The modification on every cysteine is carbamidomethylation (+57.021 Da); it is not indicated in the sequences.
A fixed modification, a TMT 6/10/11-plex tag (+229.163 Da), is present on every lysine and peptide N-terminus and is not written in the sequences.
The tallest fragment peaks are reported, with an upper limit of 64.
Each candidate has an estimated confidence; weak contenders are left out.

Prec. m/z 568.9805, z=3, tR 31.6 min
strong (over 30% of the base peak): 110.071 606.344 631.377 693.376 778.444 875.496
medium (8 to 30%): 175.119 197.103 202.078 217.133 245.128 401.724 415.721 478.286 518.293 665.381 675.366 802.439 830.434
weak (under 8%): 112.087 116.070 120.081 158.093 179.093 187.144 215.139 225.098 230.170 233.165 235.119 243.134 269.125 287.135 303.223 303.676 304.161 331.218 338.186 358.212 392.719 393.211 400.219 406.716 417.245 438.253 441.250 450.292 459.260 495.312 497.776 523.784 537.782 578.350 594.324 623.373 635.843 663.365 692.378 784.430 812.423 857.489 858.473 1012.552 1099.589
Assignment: TFQSHPFLTLER, probability 0.99
Modifications: only the fixed ones; Formula: C76[13C]4H122N19[15N]O21; Calculated monoisotopic mass: 1703.9198 Da; Intensity explained: 90%; Stretches of unproven order: none
Assignments: 175.119 -> y1 +R | 304.161 -> y2 +E | 417.245 -> y3 +L | 518.293 -> y4 +T | 631.377 -> y5 +L | 778.444 -> y6 +F | 875.496 -> y7 +P | 438.253 -> y7++ | 1012.552 -> y8 +H | 1099.589 -> y9 +S | 331.218 -> b1 +T | 478.286 -> b2 +F | 606.344 -> b3 +Q | 693.376 -> b4 +S | 830.434 -> b5 +H | 415.721 -> b5++ | 537.782 -> b7++ +PF | 594.324 -> b8++ +L | 158.093 -> y1-NH3 | 287.135 -> y2-NH3 | 400.219 -> y3-NH3 | 857.489 -> y7-H2O | 858.473 -> y7-NH3 | 497.776 -> y8-H2O++ | 675.366 -> b4-H2O | 812.423 -> b5-H2O | 406.716 -> b5-H2O++ | 635.843 -> b9-H2O++ | 692.378 -> b10-H2O++ | 303.223 -> a1 | 450.292 -> a2 | 578.350 -> a3 | 665.381 -> a4 | 802.439 -> a5 | 187.144 -> int LT-CO | 197.103 -> int SH-CO | 215.139 -> int LT | 217.133 -> int PF-CO | 225.098 -> int SH | 235.119 -> int HP | 243.134 -> int LE | 245.128 -> int PF | 358.212 -> int PFL | 459.260 -> int PFLT | 110.071 -> imm(H) | 112.087 -> imm(R-NH3) | 120.081 -> imm(F) | 230.170 -> cleaved tag

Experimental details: organism=Chryseobacterium sp. P567. Conditions of this sample: strain: WX1; material: cells; time: 24 h; medium: doxycycline degradation medium. Protease: trypsin. Instrument used: Orbitrap Exploris 480. Fragmentation used: HCD.